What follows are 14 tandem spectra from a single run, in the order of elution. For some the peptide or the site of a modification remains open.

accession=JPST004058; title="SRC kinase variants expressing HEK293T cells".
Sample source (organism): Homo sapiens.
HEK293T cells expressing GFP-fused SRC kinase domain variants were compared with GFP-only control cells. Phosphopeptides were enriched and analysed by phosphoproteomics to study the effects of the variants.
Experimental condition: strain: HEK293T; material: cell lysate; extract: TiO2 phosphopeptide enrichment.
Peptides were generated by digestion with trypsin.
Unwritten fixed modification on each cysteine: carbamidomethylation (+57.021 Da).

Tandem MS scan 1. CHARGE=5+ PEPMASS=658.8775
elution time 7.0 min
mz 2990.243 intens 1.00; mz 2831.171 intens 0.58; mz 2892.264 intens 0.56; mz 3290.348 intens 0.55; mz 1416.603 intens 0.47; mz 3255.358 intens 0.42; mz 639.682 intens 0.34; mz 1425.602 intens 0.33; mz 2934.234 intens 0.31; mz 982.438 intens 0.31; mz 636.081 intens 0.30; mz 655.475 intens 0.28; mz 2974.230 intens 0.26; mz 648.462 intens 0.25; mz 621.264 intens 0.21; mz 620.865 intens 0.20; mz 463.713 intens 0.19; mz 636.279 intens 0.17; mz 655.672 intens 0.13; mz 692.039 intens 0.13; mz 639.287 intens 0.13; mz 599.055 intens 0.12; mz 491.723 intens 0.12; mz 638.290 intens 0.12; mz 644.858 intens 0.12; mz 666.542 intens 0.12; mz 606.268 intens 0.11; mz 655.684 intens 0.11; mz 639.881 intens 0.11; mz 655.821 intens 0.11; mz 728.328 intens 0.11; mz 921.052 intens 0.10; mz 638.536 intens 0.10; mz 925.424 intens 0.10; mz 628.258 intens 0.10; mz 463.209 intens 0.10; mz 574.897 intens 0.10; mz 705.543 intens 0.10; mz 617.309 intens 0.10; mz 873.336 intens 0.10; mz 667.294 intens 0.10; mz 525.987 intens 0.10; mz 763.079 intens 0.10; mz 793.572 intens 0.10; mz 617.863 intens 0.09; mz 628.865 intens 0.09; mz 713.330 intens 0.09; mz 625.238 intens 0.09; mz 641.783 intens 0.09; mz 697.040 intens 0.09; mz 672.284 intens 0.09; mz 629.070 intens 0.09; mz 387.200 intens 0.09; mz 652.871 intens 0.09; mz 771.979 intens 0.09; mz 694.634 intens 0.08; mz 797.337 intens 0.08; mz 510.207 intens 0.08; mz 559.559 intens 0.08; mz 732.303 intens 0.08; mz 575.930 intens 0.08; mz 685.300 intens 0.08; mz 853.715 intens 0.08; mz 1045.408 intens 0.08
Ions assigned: 925.424 (y(11)), 463.209 (y(11)++), 982.438 (y(12)), 491.723 (y(12)++), 1425.602 (y(18)), 921.052 (y(33)+++), 1416.603 (y(34)++), 2990.243 (y(36)), 387.200 (y(5)-H2O), 638.290 (y(8)-H2O), 2892.264 (y(36)-H3PO4), 639.287 (p-H3PO4^5), 655.475 (p-NH3^5), 3290.348 (p), 655.672 (p-NH3^5 isotope)
Shortlist:
  DGQGTAGGHGS(+79.97)GGGQRPGGGHGSGGGQGPGDGHGSGGGK, outside chance, 30%
  DGQGT(+79.97)AGGHGSGGGQRPGGGHGSGGGQGPGDGHGSGGGK, outside chance, 25%
  none of these, uncertain, 45%

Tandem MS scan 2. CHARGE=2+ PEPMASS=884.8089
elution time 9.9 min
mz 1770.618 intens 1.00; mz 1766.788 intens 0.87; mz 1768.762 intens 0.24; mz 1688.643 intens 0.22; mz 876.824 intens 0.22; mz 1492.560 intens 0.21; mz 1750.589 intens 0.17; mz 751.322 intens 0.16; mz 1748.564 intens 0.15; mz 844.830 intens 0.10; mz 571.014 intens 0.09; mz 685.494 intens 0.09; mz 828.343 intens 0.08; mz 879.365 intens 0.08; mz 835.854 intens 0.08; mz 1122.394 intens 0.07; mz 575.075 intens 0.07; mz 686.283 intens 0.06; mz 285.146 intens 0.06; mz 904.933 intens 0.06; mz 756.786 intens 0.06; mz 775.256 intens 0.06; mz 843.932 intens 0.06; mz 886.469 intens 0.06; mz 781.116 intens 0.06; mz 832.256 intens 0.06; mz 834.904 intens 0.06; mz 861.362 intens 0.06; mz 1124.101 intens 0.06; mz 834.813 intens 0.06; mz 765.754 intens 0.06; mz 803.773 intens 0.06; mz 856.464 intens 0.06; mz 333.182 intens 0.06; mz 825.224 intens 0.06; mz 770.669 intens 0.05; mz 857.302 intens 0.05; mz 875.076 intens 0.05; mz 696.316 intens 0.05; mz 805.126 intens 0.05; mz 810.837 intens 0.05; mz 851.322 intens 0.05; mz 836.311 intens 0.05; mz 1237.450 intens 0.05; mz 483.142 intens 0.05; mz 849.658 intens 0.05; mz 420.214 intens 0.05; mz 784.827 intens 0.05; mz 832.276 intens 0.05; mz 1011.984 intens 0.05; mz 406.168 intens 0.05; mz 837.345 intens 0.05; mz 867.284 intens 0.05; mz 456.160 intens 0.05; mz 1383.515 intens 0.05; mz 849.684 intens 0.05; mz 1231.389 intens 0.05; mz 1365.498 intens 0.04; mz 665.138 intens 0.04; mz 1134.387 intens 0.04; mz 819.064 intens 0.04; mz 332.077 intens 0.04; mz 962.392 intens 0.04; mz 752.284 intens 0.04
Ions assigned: 456.160 (y(3)), 832.276 (b(7)), 765.754 (y(13)-H2O++)
Shortlist:
  YGGSHY(+79.97)SSSGYSNS(+79.97)R, outside chance, 15%
  YGGSHY(+79.97)SSSGYS(+79.97)NSR, outside chance, 5%
  YGGSHY(+79.97)SSSGY(+79.97)SNSR, outside chance, 5%
  YGGSHY(+79.97)SSS(+79.97)GYSNSR, outside chance, 5%
  none of these, favoured, 70%

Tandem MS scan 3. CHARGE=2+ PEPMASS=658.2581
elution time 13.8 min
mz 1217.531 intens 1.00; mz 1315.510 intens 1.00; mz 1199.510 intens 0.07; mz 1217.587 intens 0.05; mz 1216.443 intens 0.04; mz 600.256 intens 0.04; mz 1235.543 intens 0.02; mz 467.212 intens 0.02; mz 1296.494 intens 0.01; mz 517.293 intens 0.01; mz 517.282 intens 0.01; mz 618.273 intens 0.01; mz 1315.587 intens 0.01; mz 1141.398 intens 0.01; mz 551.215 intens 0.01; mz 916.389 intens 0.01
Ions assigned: 517.282 (y(4)), 467.212 (y(7)++), 1141.398 (b(9)), 916.389 (y(7)-NH3), 1315.510 (p)
Shortlist:
  S(+79.97)QSWDDRGER, uncertain, 50%
  SQS(+79.97)WDDRGER, outside chance, 35%

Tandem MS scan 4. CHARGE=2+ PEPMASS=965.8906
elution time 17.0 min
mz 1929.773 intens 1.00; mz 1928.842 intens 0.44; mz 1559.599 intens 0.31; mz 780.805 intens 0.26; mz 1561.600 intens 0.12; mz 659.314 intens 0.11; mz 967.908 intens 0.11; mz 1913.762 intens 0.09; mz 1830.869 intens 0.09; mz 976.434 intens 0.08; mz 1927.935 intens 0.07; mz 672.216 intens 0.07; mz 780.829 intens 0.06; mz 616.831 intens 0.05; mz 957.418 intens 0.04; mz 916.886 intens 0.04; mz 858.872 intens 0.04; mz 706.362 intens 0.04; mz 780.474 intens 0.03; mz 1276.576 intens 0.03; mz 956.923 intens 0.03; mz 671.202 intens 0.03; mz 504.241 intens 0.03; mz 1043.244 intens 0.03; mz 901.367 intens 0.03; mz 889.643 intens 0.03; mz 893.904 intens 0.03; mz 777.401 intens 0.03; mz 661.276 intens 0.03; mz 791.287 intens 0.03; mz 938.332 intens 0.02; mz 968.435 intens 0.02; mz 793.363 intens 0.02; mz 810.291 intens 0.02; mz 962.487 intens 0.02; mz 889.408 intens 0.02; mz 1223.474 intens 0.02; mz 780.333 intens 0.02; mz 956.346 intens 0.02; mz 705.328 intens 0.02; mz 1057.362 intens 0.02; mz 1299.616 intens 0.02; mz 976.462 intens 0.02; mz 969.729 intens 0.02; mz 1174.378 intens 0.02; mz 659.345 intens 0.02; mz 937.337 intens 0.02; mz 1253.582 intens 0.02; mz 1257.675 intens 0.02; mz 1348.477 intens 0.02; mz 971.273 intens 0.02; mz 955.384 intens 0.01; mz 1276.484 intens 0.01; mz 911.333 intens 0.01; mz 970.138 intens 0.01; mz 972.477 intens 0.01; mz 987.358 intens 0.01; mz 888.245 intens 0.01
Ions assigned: 504.241 (y(4)), 889.408 (y(8)), 976.434 (y(9)), 1559.599 (y(13)), 901.367 (y(15)++), 937.337 (b(7)-H2O)
Shortlist:
  EIEPNY(+79.97)ESPSSNNQDK, probable, 90%
Formula: C76H116N21O36P
Calculated mass: 1929.7629 Da
Precursor error: +1.9 ppm
Cleavages seen: 5 of 15
Residues the ladder does not order: I2-E3, P4-E7, P9-N12, N13-K16

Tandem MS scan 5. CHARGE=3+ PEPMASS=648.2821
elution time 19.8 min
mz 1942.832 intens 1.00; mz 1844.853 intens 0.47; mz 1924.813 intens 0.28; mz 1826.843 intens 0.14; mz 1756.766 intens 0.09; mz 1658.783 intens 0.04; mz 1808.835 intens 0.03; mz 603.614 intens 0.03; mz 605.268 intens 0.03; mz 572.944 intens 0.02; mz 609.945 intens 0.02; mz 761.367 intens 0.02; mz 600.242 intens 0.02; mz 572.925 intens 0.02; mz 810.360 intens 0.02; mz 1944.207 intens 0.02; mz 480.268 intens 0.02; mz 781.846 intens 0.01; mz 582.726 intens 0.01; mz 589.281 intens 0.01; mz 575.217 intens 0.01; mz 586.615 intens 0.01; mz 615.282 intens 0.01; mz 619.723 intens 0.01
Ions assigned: 480.268 (y(7)++), 781.846 (y(12)++), 810.360 (y(13)++), 1756.766 (y(14)), 605.268 (y(15)+++), 761.367 (y(13)-H3PO4++), 1658.783 (y(14)-H3PO4), 1942.832 (p)
Shortlist:
  EGHGS(+79.97)SSFDRELEREK, outside chance, 35%
  EGHGSS(+79.97)SFDRELEREK, outside chance, 30%
  EGHGSSS(+79.97)FDRELEREK, outside chance, 20%

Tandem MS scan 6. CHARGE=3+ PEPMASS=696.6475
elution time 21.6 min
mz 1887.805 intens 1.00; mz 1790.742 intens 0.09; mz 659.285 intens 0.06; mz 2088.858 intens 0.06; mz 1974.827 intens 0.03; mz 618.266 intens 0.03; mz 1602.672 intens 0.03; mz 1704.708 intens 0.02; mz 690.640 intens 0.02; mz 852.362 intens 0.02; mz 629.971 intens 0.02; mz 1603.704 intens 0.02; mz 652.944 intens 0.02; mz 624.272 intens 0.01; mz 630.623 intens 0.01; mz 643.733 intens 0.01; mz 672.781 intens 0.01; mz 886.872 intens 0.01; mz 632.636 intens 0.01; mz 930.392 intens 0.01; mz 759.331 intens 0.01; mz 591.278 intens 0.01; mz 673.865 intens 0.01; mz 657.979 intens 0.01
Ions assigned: 1602.672 (y(13)), 852.362 (y(14)++), 1790.742 (y(15)), 1887.805 (y(16)), 1974.827 (y(17)), 886.872 (y(15)-H2O++), 690.640 (p-H2O+++)
Shortlist:
  LSPSTSGPHSHDY(+79.97)LPQER, probable, 85%
  none of these, outside chance, 15%
Formula: C86H131N26O33P
Calculated mass: 2086.9109 Da
Precursor error: +4.7 ppm
Cleavages seen: 5 of 17
Residues the ladder does not order: S6-R18

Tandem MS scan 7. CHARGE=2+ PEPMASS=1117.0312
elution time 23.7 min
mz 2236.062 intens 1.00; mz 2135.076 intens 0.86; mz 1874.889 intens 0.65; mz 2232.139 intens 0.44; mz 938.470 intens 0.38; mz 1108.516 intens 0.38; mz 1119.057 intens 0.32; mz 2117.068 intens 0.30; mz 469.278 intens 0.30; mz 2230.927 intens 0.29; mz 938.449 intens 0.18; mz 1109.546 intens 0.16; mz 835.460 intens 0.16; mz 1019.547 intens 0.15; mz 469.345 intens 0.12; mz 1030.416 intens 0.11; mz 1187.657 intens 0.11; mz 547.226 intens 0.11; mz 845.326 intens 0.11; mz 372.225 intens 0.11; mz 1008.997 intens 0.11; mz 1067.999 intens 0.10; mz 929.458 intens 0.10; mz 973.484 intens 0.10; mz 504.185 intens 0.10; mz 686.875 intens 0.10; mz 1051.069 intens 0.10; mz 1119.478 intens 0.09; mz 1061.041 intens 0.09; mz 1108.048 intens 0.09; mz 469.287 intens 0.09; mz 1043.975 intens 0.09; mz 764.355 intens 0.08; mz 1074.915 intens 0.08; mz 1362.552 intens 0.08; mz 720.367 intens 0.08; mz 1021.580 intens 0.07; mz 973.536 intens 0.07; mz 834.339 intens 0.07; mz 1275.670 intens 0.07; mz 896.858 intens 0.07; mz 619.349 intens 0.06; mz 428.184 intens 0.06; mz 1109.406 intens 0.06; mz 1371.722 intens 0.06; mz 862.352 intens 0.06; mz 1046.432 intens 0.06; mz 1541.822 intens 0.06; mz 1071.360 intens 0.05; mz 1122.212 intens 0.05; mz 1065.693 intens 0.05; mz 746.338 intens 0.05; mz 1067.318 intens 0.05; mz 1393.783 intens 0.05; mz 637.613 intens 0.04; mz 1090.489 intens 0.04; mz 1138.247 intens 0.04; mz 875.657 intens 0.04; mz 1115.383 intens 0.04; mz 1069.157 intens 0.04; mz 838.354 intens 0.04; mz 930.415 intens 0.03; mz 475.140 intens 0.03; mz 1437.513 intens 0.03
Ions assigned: 372.225 (y(3)), 469.278 (y(4)), 835.460 (y(8)), 1019.547 (y(10)), 1187.657 (y(12)), 1371.722 (y(14)), 1874.889 (y(19)), 973.484 (y(20)++), 1008.997 (y(21)++), 1046.432 (b(11)), 929.458 (y(19)-NH3++), 764.355 (b(9)-H3PO4), 1108.516 (p-NH3++), 504.185 (int(PAS(+79.97)PA))
Shortlist:
  ESAAPAS(+79.97)PAPSPAPSPTPAPPQK, probable, 85%
  none of these, outside chance, 15%
Formula: C95H150N25O35P
Calculated mass: 2232.0464 Da
Precursor error: +0.7 ppm
Cleavages seen: 9 of 22
Residues the ladder does not order: E1-S2, P5-A9, P10-S11, P12-A13, P14-S15, P16-A19, P21-K23

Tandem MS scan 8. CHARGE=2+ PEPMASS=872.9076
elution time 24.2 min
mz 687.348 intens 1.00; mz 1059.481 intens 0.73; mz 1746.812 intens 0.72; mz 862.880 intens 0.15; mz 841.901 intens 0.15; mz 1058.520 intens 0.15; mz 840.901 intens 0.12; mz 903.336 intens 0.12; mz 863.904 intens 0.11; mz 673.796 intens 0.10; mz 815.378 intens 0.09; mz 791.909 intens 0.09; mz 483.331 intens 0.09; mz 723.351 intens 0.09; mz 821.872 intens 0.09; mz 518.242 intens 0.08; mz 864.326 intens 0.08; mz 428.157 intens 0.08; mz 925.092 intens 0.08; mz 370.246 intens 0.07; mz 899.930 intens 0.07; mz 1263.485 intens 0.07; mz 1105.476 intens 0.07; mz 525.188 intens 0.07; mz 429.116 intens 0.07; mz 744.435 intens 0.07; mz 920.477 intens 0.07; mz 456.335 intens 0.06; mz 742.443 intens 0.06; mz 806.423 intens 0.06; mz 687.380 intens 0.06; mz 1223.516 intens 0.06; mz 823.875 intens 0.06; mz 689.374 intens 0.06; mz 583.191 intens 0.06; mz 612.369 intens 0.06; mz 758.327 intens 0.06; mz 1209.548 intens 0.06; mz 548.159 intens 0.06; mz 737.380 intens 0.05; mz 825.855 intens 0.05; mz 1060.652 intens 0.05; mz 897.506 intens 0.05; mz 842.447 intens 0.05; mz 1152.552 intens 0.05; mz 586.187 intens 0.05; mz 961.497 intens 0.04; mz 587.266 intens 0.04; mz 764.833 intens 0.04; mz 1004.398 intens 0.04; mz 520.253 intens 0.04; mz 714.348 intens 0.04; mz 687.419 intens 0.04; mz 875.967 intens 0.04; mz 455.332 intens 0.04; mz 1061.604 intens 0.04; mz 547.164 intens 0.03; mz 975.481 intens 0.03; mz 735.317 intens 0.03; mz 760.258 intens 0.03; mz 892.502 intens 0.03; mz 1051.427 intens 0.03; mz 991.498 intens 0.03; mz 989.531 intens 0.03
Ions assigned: 903.336 (y(7)), 1004.398 (y(8)), 370.246 (b(3)), 483.331 (b(4)), 612.369 (b(5)), 842.447 (b(7)), 518.242 (y(9)-H3PO4++), 455.332 (a(4)), 840.901 (p-CH4SO++), 863.904 (p-H2O++)
Shortlist:
  KLQLEETM(+15.99)PS(+79.97)PYGR, favoured, 70%
  KLQLEETM(+15.99)PSPY(+79.97)GR, outside chance, 15%
  none of these, outside chance, 15%

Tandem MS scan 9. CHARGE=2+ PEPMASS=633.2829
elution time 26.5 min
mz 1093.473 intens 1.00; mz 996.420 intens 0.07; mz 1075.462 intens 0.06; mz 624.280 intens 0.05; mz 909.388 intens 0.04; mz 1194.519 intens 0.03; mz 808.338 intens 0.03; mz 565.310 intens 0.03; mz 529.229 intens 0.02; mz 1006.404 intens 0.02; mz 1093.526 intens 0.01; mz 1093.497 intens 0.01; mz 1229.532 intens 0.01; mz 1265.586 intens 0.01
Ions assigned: 565.310 (y(5)), 808.338 (y(6)), 909.388 (y(7)), 996.420 (y(8)), 1093.473 (y(9)), 1194.519 (y(10)), 1075.462 (y(9)-H2O), 624.280 (p-H2O++)
Shortlist:
  ATPSTY(+79.97)SGVFR, secure, 99%
Formula: C53H81N14O20P
Calculated mass: 1264.5489 Da
Precursor error: +1.8 ppm
Cleavages seen: 6 of 10
Residues the ladder does not order: S7-R11

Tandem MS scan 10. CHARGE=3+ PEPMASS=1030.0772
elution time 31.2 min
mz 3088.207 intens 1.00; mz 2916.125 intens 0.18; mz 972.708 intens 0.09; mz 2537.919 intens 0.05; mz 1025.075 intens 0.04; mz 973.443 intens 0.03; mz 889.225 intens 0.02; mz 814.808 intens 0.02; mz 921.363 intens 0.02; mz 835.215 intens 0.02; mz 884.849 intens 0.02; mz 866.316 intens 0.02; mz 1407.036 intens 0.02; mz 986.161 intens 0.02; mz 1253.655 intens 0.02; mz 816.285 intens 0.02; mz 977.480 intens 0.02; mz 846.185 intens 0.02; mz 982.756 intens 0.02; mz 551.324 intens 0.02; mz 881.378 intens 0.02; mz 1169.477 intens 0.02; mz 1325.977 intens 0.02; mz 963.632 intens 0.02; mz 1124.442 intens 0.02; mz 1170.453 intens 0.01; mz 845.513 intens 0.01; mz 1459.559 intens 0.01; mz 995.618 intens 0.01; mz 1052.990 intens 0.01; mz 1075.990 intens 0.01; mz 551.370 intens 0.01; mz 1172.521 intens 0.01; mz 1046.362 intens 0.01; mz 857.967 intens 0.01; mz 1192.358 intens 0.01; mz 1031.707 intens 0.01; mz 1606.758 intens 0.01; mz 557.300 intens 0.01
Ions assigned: 2537.919 (y(20)), 1325.977 (y(21)++), 2916.125 (y(24)), 551.324 (b(6)), 1407.036 (b(24)++), 3088.207 (p)
Shortlist:
  TAPPALPTGY(+79.97)DSEEEEESRPMSY(+79.97)DEK, outside chance, 30%
  none of these, favoured, 70%

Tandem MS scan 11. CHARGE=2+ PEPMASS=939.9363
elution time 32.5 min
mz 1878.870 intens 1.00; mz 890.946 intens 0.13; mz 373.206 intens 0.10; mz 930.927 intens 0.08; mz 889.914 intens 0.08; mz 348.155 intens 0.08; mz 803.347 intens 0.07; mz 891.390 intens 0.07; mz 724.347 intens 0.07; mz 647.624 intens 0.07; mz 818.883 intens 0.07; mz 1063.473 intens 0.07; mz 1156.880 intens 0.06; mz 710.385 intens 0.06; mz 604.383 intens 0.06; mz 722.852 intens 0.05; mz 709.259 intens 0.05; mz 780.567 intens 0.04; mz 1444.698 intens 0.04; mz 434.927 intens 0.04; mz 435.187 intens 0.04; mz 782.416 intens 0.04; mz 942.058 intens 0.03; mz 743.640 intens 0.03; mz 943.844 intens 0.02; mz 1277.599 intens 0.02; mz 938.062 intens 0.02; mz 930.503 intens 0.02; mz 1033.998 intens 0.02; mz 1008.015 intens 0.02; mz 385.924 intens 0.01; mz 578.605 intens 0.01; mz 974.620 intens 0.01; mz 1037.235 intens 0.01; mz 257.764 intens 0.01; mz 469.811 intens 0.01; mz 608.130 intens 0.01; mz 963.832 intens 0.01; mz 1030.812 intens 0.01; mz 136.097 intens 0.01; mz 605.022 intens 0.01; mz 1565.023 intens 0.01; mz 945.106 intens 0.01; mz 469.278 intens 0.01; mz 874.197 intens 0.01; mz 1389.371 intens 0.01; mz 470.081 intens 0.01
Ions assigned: 373.206 (y(3)), 710.385 (y(6)), 1444.698 (y(13)), 722.852 (y(13)++), 435.187 (b(4)), 890.946 (p-H3PO4++), 930.927 (p-H2O++), 1878.870 (p)
Shortlist:
  SFEAPATINS(+79.97)ASLHPEK, outside chance, 35%
  SFEAPAT(+79.97)INSASLHPEK, outside chance, 25%
  none of these, uncertain, 40%

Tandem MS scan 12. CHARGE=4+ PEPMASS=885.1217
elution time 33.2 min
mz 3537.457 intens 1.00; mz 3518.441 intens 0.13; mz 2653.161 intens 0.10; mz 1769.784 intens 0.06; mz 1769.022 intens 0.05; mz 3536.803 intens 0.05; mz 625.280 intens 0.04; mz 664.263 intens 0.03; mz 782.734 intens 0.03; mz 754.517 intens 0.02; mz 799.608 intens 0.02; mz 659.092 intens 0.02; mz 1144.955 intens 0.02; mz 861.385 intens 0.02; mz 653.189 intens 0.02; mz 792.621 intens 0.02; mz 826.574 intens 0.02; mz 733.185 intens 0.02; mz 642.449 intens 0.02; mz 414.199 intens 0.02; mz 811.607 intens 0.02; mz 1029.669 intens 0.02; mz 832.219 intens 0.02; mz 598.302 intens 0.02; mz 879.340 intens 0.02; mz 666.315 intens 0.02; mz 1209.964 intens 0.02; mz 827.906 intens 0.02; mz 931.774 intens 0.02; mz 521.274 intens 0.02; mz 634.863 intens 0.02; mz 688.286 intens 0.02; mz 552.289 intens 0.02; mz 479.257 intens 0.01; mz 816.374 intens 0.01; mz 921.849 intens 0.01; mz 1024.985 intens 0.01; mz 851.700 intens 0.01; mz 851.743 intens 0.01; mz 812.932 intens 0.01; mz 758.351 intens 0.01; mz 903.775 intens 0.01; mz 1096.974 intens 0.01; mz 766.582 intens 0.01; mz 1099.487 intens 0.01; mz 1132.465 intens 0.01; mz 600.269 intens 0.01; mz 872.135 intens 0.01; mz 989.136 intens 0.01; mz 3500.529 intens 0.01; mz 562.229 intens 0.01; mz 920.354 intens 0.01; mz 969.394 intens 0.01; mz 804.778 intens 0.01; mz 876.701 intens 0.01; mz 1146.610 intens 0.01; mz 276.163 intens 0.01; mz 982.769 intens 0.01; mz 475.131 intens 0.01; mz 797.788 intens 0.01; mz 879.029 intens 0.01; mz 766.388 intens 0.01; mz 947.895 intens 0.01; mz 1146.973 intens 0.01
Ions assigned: 625.280 (y(9)++), 947.895 (y(14)++), 475.131 (b(4)), 1144.955 (b(19)++), 3537.457 (p)
Shortlist:
  EDDDVIVNKPHVS(+79.97)DEEEEEPPFY(+79.97)HHPFK, uncertain, 60%
  none of these, uncertain, 40%

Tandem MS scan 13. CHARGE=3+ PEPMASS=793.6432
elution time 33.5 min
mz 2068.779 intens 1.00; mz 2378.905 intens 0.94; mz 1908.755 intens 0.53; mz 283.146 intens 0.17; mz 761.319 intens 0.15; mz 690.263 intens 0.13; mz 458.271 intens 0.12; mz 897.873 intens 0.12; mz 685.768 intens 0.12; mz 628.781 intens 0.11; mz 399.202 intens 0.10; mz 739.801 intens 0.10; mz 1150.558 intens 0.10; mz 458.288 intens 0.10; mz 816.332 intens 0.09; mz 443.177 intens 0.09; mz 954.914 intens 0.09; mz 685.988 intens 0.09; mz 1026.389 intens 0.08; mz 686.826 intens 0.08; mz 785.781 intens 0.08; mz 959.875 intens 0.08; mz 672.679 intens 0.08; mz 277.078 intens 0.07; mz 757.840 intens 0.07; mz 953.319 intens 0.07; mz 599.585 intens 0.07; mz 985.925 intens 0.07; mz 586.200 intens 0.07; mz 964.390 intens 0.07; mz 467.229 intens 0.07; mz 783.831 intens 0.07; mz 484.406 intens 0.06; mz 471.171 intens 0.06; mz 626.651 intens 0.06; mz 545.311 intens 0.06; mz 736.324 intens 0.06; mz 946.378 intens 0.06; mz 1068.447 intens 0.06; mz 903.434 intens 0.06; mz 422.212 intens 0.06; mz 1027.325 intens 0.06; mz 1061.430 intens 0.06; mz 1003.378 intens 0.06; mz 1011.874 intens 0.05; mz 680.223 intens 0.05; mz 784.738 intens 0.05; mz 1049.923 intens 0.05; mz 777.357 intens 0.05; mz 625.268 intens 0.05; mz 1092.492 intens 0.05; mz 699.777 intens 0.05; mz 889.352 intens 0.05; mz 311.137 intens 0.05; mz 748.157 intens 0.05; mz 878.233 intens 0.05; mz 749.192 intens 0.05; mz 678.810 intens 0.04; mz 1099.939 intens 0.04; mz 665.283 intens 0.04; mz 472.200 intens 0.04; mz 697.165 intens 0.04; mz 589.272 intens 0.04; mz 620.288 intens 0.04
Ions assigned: 458.271 (y(4)), 545.311 (y(5)), 399.202 (y(7)++), 1908.755 (y(15)), 2068.779 (y(16)), 690.263 (y(16)+++), 311.137 (b(2)), 471.171 (b(3)), 586.200 (b(4)), 946.378 (y(15)-NH3++), 1026.389 (y(16)-NH3++), 283.146 (a(2)), 443.177 (a(3)), 2378.905 (p), 467.229 (int(LTHD))
Shortlist:
  FYCDYCDTY(+79.97)LTHDSPSVR, outside chance, 35%
  FYCDYCDTYLT(+79.97)HDSPSVR, outside chance, 20%
  FYCDY(+79.97)CDTYLTHDSPSVR, outside chance, 10%
  FYCDYCDT(+79.97)YLTHDSPSVR, outside chance, 10%
  none of these, outside chance, 25%

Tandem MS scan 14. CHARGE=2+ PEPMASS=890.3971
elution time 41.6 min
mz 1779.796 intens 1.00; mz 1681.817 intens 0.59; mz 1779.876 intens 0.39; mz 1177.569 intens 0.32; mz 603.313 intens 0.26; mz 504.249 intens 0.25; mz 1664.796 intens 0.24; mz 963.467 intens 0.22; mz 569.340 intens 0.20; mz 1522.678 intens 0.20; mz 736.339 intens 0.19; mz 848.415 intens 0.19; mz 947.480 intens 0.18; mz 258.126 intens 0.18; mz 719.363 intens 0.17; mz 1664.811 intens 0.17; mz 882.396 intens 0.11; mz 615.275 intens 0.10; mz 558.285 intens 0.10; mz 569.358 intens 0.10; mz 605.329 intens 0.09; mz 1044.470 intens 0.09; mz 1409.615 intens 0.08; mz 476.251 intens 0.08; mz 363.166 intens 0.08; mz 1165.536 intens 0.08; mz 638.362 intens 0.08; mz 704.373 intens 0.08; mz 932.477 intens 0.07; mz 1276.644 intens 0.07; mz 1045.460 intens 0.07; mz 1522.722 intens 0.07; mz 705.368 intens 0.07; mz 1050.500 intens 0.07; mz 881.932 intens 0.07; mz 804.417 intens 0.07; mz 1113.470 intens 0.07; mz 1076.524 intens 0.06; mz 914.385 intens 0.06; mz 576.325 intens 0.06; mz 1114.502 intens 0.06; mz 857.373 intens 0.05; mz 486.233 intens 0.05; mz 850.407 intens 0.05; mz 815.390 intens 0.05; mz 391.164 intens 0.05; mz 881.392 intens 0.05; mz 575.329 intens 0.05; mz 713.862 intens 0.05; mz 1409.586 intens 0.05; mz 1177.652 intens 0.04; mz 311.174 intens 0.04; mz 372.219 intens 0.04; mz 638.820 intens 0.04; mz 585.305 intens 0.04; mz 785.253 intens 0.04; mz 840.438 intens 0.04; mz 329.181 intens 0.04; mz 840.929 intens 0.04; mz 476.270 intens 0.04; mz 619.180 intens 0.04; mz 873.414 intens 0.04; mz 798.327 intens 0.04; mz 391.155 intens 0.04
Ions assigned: 569.340 (y(5)), 736.339 (y(6)), 963.467 (y(8)), 1050.500 (y(9)), 1165.536 (y(10)), 1409.586 (y(12)), 1522.678 (y(13)), 258.126 (b(2)), 486.233 (b(4)), 615.275 (b(5)), 1044.470 (b(9)), 638.362 (y(6)-H3PO4), 1113.470 (b(10)-H3PO4), 881.392 (p-H2O++), 1779.796 (p)
Shortlist:
  AWLDEDSNLS(+79.97)PSPLR, secure, 98%
Formula: C74H115N20O29P
Calculated mass: 1778.7876 Da
Precursor error: -4.5 ppm
Cleavages seen: 8 of 14
Residues the ladder does not order: A1-W2, N8-L9, P11-R15